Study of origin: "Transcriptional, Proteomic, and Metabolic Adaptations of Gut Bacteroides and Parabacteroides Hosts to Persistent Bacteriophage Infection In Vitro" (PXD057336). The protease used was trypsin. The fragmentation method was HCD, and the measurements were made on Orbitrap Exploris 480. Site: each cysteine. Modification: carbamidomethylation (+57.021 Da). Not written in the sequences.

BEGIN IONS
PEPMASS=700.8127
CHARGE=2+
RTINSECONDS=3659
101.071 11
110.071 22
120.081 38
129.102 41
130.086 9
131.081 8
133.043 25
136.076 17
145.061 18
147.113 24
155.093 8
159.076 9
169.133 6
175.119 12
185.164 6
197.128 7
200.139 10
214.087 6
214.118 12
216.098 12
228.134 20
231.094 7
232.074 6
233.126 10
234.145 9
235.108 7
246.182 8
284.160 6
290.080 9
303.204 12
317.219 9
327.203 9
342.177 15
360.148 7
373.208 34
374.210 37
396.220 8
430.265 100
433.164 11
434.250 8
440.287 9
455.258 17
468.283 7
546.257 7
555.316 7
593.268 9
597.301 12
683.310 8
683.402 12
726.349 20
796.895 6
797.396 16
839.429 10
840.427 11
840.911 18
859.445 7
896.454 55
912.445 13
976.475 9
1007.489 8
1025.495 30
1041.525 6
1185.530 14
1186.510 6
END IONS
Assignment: SGACEGLEYMGVK
Confidence: confident
Precursor error: -0.2 ppm
Intensity explained: 35%
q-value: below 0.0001
Observed mass: 1399.611 Da
Residues whose order the peaks leave open: S1-G2, Y9-M10
Interpreted peaks: 129.102 = y1-H2O+, 130.086 = y1-NH3+, 133.043 = imm C(cam), 136.076 = imm Y, 145.061 = b2+, 147.113 = y1+, 216.098 = b3+, 246.182 = y2+, 303.204 = y3+, 593.268 = y10++, 597.301 = y5+, 726.349 = y6+, 839.429 = y7+, 840.427 = y7+ M+1, 896.454 = y8+, 1007.489 = y9-H2O+, 1025.495 = y9+, 1185.530 = y10+